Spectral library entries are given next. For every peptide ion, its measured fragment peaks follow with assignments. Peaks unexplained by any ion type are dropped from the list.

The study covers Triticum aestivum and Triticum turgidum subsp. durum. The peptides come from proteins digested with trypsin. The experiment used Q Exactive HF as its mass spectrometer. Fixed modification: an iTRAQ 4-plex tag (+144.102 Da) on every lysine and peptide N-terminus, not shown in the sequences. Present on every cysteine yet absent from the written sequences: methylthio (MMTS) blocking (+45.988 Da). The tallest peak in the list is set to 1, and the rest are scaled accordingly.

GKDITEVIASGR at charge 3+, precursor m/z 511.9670
145.1090=0.25 tag ion
175.1183=0.20 y1
351.7198=0.07 b4(2+)
390.2098=0.15 y4
393.2361=0.08 b5-H2O(2+)
402.2461=0.08 b5(2+)
503.2913=0.22 y5
589.3495=1.00 b3
602.3597=0.14 y6
731.4053=0.15 y7
932.5253=0.38 b6
945.5267=0.14 y9
Confidence: 99%

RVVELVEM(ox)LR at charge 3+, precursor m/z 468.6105
102.0545=0.08 imm E
145.1090=0.10 tag ion
175.1186=0.26 y1
288.2026=0.07 y2
371.2404=0.31 b5(2+)
420.7732=0.05 b6(2+)
471.3538=0.06 a3
500.2802=0.34 y4-CH4SO
564.2811=0.15 y4
599.3456=0.23 y5-CH4SO
600.3942=0.36 a4
628.3849=1.00 b4
712.4325=0.11 y6-CH4SO
713.4734=0.16 a5
741.4691=0.23 b5
Confidence: 98%

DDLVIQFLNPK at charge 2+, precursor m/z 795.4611
101.0709=0.13 imm Q
120.0806=0.11 imm F
145.1091=0.17 tag ion
291.2148=0.37 y1
375.1605=0.48 b2
388.2657=1.00 y2
488.2448=0.61 b3
502.3047=0.15 y3
587.3095=0.74 b4
700.3974=0.34 b5
762.4619=0.11 y5
828.4601=0.25 b6
890.5236=0.22 y6
1003.5977=0.19 y7
1589.9027=0.59 precursor
Confidence: 99%

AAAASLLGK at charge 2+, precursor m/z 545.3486
145.1088=0.22 tag ion
188.1510=0.06 a1
216.1460=0.12 b1
287.1835=0.08 b2
291.2138=0.21 y1
348.2352=0.30 y2
358.2190=0.14 b3
429.2580=0.11 b4
461.3201=0.11 y3
498.2790=0.06 b5-H2O
516.2876=0.07 b5
574.4048=0.07 y4
611.3543=0.07 b6-H2O
661.4302=0.16 y5
732.4665=0.11 y6
803.4988=0.10 y7
874.5499=0.11 y8
1089.6904=1.00 precursor
Confidence: 99%

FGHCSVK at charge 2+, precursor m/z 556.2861
110.0714=0.07 imm H
120.0811=0.06 imm F
145.1091=0.21 tag ion
291.2149=0.22 y1
382.1960=0.03 y5(2+)
390.2850=0.07 y2
458.2625=0.08 a3
477.3164=0.09 y3
486.2595=0.06 b3
626.3118=0.19 y4
763.3684=0.07 y5
820.3849=0.21 y6
1111.5583=1.00 precursor
Confidence: 99%

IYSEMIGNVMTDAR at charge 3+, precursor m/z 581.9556
104.0529=0.20 imm M
145.1089=0.48 tag ion
175.1191=0.22 y1
246.1547=0.68 y2
258.1935=0.11 b1
421.2545=0.09 b2
462.2292=0.19 y4
490.2733=0.10 b3-H2O
593.2690=0.57 y5
609.3361=0.09 a4
619.3191=0.28 b4-H2O
637.3300=1.00 b4
692.3370=0.12 y6
750.3575=0.10 b5-H2O
768.3761=0.70 b5
863.4005=0.53 y8
Confidence: 99%